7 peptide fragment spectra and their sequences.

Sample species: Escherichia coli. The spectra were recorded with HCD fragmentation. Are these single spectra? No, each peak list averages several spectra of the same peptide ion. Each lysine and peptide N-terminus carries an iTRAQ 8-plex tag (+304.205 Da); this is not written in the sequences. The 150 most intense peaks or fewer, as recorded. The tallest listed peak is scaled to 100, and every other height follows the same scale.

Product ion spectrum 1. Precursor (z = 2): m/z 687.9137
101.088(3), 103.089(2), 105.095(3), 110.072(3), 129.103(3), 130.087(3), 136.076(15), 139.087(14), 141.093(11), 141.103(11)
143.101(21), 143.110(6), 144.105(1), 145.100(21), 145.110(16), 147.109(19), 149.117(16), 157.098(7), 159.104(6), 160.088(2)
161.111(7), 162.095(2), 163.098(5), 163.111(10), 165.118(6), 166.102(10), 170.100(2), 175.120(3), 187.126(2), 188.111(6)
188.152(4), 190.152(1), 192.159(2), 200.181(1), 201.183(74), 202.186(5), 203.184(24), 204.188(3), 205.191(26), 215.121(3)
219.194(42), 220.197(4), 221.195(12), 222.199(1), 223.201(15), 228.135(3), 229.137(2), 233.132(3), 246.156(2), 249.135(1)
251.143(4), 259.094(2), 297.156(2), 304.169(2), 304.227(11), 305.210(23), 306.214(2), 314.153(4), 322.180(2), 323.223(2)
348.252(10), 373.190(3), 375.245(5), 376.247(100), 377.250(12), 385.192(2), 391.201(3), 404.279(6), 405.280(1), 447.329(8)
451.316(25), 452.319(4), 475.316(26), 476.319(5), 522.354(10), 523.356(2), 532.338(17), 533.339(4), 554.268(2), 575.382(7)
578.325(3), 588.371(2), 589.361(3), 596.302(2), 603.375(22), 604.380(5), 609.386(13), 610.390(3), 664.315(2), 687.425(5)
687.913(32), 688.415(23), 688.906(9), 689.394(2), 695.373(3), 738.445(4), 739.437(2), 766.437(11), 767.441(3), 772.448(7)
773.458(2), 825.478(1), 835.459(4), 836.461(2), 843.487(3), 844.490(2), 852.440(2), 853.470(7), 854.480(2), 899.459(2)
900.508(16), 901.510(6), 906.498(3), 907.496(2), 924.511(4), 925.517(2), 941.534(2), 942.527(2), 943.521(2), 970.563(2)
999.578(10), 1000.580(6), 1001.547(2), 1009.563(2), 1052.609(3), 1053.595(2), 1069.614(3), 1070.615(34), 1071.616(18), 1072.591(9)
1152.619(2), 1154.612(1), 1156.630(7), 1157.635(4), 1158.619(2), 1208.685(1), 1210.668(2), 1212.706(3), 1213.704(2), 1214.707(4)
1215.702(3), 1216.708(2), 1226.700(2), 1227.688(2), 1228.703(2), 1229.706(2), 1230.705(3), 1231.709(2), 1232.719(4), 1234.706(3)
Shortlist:
1. AVGAYSAK (99%)
Modified residues: only the fixed ones; Bond coverage: 7 of 7; Protein's organism: Escherichia coli
Fragment ions: 376.247 b1, 687.913 prec++, 475.316 b2, 451.316 y1, 305.210 cleaved tag, 688.415 prec++ M+1, 603.375 b4, 532.338 b3, 900.508 y6, 136.076 imm. Y, 609.386 y3, 377.250 b1 M+1, 766.437 b5, 999.578 y7, 348.252 a1, 522.354 y2, 688.906 prec++ M+2, 575.382 a4, 772.448 y4, 853.470 b6, 901.510 y6 M+1, 1000.580 y7 M+1, 476.319 b2 M+1, 604.380 b4 M+1, 533.339 b3 M+1, 924.511 b7, 452.319 y1 M+1, 835.459 b6-H2O, 738.445 a5, 767.441 b5 M+1, 391.201 VGAY internal, 843.487 y5, 228.135 VGA internal, 906.498 b7-H2O, 610.390 y3 M+1, 773.458 y4 M+1, 854.480 b6 M+1, 306.214 cleaved tag M+1, 836.461 b6-H2O M+1, 523.356 y2 M+1, 739.437 a5 M+1, 925.517 b7 M+1, 844.490 y5 M+1, 907.496 b7-H2O M+1, 825.478 y5-H2O

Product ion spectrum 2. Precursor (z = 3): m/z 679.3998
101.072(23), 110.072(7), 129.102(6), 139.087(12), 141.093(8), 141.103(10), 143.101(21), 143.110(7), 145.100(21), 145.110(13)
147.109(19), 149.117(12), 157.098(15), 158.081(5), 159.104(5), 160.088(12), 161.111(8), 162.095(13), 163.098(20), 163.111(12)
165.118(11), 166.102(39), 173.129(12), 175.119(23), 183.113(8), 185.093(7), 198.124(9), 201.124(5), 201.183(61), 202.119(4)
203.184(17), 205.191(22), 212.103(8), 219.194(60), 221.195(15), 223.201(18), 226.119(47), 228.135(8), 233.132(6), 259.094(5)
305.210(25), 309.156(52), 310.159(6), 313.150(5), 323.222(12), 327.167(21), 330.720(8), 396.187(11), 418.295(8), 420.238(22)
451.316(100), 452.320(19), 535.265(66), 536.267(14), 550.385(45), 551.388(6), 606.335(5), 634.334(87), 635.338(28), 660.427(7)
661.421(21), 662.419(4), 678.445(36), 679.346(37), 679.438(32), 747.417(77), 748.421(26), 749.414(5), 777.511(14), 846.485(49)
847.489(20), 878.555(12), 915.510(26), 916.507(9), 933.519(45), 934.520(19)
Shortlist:
1. DDVIVSPQTVQVK (99%)
Modified residues: only the fixed ones; Bond coverage: 10 of 12; Protein's organism: Escherichia coli
Fragment ions: 451.316 y1, 634.334 b3, 747.417 b4, 535.265 b2, 309.156 PQT-H2O internal, 846.485 b5, 226.119 PQ internal, 550.385 y2, 933.519 b6, 635.338 b3 M+1, 748.421 b4 M+1, 915.510 b6-H2O, 305.210 cleaved tag, 101.072 imm. Q, 420.238 b1, 661.421 y3-NH3, 327.167 PQT internal, 847.489 b5 M+1, 934.520 b6 M+1, 452.320 y1 M+1, 157.098 SP-CO internal, 777.511 y4, 536.267 b2 M+1, 878.555 y5, 173.129 TV-CO internal, 916.507 b6-H2O M+1, 198.124 PQ-CO internal, 228.135 VQ internal, 183.113 TV-H2O internal, 185.093 SP internal, 660.427 y3-H2O, 551.388 y2 M+1, 310.159 PQT-H2O internal M+1, 201.124 TV internal, 606.335 a3, 313.150 SPQ internal, 749.414 b4 M+2, 662.419 y3-NH3 M+1

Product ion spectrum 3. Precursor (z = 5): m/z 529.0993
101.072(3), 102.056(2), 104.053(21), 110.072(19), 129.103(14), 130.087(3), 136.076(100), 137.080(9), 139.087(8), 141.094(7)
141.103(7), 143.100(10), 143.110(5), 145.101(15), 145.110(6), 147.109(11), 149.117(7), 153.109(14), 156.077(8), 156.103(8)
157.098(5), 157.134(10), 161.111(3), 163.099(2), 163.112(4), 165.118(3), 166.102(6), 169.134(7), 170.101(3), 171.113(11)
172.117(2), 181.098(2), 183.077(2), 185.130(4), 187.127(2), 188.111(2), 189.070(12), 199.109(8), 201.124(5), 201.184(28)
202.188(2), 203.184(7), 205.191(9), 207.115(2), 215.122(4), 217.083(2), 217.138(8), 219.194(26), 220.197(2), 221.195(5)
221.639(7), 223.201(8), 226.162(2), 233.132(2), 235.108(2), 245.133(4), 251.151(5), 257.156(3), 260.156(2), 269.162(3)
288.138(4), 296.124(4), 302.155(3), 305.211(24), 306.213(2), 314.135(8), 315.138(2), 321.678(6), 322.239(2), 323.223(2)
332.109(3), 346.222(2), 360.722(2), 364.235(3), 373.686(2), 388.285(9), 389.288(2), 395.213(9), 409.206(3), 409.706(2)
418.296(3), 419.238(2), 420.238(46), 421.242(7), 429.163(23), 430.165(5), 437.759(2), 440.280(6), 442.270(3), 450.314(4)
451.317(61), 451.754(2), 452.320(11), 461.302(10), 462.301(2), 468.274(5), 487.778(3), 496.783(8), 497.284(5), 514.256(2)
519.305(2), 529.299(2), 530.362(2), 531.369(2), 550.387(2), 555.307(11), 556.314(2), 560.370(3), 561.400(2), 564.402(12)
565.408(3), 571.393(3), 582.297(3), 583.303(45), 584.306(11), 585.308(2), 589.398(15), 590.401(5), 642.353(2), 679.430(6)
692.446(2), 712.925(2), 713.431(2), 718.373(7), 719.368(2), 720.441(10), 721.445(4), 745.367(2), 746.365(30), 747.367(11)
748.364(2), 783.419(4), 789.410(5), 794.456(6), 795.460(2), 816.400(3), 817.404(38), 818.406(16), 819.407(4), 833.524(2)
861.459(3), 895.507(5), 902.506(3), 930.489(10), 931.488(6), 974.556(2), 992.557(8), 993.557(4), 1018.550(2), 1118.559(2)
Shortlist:
1. DYYAIMGVKPTDDLK (99%)
Modified residues: only the fixed ones; Bond coverage: 12 of 14; Protein's organism: Escherichia coli
Fragment ions: 136.076 imm. Y, 451.317 y1, 420.238 b1, 583.303 b2, 817.404 b4, 746.365 b3, 305.211 cleaved tag, 429.163 PTDD internal, 104.053 imm. M, 818.406 b4 M+1, 589.398 GVK internal, 129.103 GV-CO internal, 564.402 y2, 189.070 MG internal, 452.320 y1 M+1, 584.306 b2 M+1, 747.367 b3 M+1, 171.113 PT-CO internal, 555.307 a2, 720.441 MGVK internal, 157.134 AI-CO internal, 930.489 b5, 137.080 imm. Y M+1, 199.109 PT internal, 314.135 PTD internal, 992.557 y6, 496.783 y6++, 217.138 IM-CO internal, 718.373 a3, 421.242 b1 M+1, 931.488 b5 M+1, 679.430 y3, 794.456 y4, 430.165 PTDD internal M+1, 157.098 GV internal, 497.284 y6++ M+1, 590.401 GVK internal M+1, 789.410 a4, 895.507 y5, 288.138 MGV internal, 819.407 b4 M+2, 296.124 PTD-H2O internal, 185.130 AI internal, 721.445 MGVK internal M+1, 993.557 y6 M+1, 245.133 IM internal, 302.155 IMG internal, 332.109 TDD internal, 565.408 y2 M+1, 487.778 y6-H2O++, 181.098 PT-H2O internal, 795.460 y4 M+1, 556.314 a2 M+1, 719.368 a3 M+1, 585.308 b2 M+2, 217.083 TD internal, 172.117 PT-CO internal M+1, 306.213 cleaved tag M+1, 1118.559 b7, 748.364 b3 M+2, 235.108 YA internal, 226.162 y1++, 207.115 YA-CO internal, 315.138 PTD internal M+1, 530.362 KP internal

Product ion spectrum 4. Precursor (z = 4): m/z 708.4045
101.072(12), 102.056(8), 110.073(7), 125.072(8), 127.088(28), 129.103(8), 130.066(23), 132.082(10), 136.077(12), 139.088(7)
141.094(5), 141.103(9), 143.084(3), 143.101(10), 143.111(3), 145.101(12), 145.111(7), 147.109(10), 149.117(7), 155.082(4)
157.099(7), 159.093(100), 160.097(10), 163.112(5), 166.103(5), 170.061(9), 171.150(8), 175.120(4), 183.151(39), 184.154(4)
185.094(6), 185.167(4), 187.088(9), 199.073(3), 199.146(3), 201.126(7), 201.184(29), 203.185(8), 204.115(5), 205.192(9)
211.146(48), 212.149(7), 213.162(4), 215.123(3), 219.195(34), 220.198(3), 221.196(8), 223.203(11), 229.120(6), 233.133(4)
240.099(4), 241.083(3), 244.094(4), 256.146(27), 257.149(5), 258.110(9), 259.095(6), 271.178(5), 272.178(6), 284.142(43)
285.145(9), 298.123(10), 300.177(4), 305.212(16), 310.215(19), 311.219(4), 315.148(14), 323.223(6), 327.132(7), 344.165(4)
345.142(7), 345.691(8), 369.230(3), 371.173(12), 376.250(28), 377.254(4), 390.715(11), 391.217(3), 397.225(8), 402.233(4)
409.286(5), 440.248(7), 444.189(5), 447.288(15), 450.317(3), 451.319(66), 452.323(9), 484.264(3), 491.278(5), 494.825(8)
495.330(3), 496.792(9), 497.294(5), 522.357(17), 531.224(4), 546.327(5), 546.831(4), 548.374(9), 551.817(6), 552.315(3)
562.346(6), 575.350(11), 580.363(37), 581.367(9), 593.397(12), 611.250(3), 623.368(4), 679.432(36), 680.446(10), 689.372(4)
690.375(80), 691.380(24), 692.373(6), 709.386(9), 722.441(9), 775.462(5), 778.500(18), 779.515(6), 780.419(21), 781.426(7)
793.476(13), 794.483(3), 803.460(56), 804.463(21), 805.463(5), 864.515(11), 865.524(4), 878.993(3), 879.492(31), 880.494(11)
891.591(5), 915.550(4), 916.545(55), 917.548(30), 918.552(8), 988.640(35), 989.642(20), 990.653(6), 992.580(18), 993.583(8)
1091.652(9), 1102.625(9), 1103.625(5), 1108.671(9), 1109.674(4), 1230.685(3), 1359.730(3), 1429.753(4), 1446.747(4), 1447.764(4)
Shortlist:
1. AAQDIIWQESPWIPLVVEK (99%)
Modified residues: only the fixed ones; Bond coverage: 16 of 18; Protein's organism: Escherichia coli
Fragment ions: 159.093 imm. W, 690.375 b4, 451.319 y1, 803.460 b5, 916.545 b6, 580.363 y2, 679.432 y3, 988.640 y6, 917.548 b6 M+1, 376.250 b1, 691.380 b4 M+1, 804.463 b5 M+1, 989.642 y6 M+1, 310.215 PLV internal, 778.500 y4, 305.212 cleaved tag, 447.288 b2, 371.173 SPW internal, 101.072 imm. Q, 575.350 b3, 160.097 imm. W M+1, 680.446 y3 M+1, 1102.625 b7, 452.323 y1 M+1, 581.367 y2 M+1, 494.825 y6++, 102.056 imm. E, 918.552 b6 M+2, 397.225 PWI internal, 327.132 QES-H2O internal, 345.142 QES internal, 562.346 y2-H2O, 990.653 y6 M+2, 779.515 y4 M+1, 692.373 b4 M+2, 805.463 b5 M+2, 775.462 a5, 444.189 WQE internal, 891.591 y5, 409.286 PLVV internal, 1103.625 b7 M+1, 377.254 b1 M+1, 1446.747 b10, 1447.764 b10 M+1, 311.219 PLV internal M+1, 531.224 WQES internal, 495.330 y6++ M+1, 1230.685 b8, 484.264 SPWI internal, 1359.730 b9

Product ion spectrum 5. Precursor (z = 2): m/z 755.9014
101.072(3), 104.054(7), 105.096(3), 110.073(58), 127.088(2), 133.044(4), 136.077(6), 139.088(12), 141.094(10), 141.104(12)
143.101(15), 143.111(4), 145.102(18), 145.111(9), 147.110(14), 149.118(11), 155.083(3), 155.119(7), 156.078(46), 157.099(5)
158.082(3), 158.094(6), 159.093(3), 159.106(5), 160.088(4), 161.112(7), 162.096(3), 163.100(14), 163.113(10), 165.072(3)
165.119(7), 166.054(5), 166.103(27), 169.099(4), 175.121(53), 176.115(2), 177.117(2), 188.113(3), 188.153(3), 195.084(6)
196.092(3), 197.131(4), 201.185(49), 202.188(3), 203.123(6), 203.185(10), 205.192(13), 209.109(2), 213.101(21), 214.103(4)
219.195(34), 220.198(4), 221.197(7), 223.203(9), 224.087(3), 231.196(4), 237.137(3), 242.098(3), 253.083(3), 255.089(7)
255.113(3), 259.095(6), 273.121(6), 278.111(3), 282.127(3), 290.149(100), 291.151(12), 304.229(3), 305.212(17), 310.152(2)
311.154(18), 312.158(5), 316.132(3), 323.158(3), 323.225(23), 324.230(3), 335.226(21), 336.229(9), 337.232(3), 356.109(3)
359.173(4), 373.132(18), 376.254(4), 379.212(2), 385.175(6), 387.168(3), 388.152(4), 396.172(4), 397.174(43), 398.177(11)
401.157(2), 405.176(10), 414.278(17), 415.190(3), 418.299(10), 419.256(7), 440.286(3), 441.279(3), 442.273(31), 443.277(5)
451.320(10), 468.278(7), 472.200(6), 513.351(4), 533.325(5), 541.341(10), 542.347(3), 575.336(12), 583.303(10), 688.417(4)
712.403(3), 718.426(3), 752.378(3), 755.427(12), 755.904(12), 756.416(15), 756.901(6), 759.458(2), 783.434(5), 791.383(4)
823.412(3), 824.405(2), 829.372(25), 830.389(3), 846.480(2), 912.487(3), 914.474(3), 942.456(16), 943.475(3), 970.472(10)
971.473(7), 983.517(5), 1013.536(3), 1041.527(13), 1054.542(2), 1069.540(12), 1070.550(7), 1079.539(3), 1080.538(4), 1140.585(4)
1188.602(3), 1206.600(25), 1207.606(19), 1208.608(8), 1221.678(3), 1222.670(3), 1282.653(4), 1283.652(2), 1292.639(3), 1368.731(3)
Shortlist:
1. HVFASLFN[+0.9840]DR (99%)
Modified residues: deamidation on N8; Bond coverage: 8 of 9; Protein's organism: Escherichia coli
Fragment ions: 290.149 y2, 110.073 imm. H, 175.121 y1, 442.273 b1, 305.212 cleaved tag, 414.278 a1, 756.416 prec++ M+1, 1069.540 y9, 291.151 y2 M+1, 755.904 prec++, 541.341 b2, 970.472 y8, 405.176 y3, 971.473 y8 M+1, 1070.550 y9 M+1, 158.094 y1-NH3, 273.121 y2-NH3, 443.277 b1 M+1, 513.351 a2, 388.152 y3-NH3, 688.417 b3, 1221.678 b8, 1222.670 b8 M+1, 387.168 y3-H2O, 542.347 b2 M+1, 823.412 y7, 759.458 b4, 846.480 b5, 824.405 y7 M+1

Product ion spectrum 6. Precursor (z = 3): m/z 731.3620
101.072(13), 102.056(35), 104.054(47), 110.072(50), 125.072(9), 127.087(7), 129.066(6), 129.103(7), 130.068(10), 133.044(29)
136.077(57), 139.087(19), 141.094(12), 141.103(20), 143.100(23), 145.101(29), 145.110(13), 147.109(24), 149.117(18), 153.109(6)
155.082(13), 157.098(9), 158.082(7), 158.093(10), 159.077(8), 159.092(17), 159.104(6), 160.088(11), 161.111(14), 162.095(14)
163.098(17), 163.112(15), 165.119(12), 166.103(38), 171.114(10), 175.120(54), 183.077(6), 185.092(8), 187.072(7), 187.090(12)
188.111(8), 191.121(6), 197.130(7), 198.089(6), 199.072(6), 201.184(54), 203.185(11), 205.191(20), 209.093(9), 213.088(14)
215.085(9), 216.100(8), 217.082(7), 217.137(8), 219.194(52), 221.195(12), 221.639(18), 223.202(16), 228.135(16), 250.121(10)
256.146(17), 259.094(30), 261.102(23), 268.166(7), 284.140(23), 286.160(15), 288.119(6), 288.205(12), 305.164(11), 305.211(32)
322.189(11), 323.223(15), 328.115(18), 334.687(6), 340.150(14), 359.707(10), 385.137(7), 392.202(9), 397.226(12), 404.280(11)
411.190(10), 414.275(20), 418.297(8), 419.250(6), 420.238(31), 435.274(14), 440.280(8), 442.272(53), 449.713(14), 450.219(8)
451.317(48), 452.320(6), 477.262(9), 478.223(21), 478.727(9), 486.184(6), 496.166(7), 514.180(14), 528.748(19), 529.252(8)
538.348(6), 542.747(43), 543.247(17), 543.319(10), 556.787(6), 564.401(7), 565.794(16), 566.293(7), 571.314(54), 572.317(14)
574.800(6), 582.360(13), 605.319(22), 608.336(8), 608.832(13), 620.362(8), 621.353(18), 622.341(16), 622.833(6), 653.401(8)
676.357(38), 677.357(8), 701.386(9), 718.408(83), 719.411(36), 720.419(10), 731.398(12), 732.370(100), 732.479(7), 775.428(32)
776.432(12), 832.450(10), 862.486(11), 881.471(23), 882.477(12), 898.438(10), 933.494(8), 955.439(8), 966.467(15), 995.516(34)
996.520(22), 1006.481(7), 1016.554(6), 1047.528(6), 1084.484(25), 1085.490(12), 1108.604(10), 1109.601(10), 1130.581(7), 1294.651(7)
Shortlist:
1. HEPDDGEINYPWLFR (99%)
Modified residues: only the fixed ones; Bond coverage: 14 of 14; Protein's organism: Escherichia coli
Fragment ions: 718.408 y5, 136.077 imm. Y, 571.314 b2, 175.120 y1, 442.272 b1, 110.072 imm. H, 542.747 b7++, 719.411 y5 M+1, 102.056 imm. E, 995.516 y7, 305.211 cleaved tag, 1084.484 b7, 881.471 y6, 996.520 y7 M+1, 478.223 b6++, 414.275 a1, 221.639 b1++, 328.115 PDD internal, 621.353 y4, 543.247 b7++ M+1, 159.092 imm. W, 286.160 b2++, 572.317 b2 M+1, 449.713 b5++, 435.274 y3, 514.180 PDDGE internal, 1085.490 b7 M+1, 397.226 PWL internal, 882.477 y6 M+1, 322.189 y2, 305.164 y2-NH3, 359.707 y5++, 543.319 a2, 898.438 b5, 1108.604 y8, 720.419 y5 M+2, 1109.601 y8 M+1, 158.093 y1-NH3, 392.202 b4++, 701.386 y5-NH3, 478.727 b6++ M+1, 450.219 b5++ M+1, 955.439 b6, 1294.651 y10, 385.137 PDDG internal, 334.687 b3++

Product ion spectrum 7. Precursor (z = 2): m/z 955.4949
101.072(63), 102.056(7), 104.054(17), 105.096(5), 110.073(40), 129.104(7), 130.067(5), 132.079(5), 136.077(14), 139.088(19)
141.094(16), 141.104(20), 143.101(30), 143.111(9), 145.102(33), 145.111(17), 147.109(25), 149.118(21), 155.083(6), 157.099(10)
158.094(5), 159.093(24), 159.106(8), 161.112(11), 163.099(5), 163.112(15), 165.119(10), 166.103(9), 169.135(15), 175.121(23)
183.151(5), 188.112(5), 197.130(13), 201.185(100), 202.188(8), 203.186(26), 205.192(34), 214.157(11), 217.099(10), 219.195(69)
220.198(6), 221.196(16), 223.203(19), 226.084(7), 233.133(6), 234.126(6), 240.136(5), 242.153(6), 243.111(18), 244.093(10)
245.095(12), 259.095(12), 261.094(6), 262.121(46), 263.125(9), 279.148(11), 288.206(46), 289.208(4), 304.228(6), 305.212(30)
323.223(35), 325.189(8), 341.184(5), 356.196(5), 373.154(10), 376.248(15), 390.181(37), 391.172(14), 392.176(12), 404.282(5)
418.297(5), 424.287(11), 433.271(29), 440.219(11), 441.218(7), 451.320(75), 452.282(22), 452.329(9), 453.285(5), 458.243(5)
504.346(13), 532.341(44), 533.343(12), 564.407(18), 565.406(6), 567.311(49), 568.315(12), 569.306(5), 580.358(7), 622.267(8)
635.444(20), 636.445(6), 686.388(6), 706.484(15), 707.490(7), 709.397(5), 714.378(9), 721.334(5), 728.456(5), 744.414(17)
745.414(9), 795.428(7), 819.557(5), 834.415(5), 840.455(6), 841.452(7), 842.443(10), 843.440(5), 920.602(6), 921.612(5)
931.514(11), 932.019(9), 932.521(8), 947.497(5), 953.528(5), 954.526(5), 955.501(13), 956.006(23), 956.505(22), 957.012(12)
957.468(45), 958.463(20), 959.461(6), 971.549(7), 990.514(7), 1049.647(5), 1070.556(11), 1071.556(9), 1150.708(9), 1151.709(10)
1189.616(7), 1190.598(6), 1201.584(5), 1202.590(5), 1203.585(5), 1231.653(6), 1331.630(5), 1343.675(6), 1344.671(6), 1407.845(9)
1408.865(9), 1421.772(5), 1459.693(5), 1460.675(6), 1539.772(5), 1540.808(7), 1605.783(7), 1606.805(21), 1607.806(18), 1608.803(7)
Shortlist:
1. FDFQDLMEEK (99%)
Modified residues: only the fixed ones; Bond coverage: 9 of 9; Protein's organism: Escherichia coli
Fragment ions: 451.320 y1, 101.072 imm. Q, 567.311 b2, 957.468 b5, 305.212 cleaved tag, 956.006 prec++ M+1, 452.282 b1, 956.505 prec++ M+2, 958.463 b5 M+1, 104.054 imm. M, 955.501 prec++, 568.315 b2 M+1, 957.012 prec++ M+3, 1070.556 b6, 424.287 a1, 842.443 b4, 1071.556 b6 M+1, 452.329 y1 M+1, 714.378 b3, 102.056 imm. E, 580.358 y2, 1344.671 y8 M+1, 1343.675 y8, 686.388 a3, 1460.675 b9 M+1, 959.461 b5 M+2, 840.455 y4, 1202.590 b7 M+1, 843.440 b4 M+1, 954.526 y5 M+1, 1203.585 b7 M+2, 709.397 y3, 453.285 b1 M+1, 721.334 y9-NH3++, 1201.584 b7, 1459.693 b9, 953.528 y5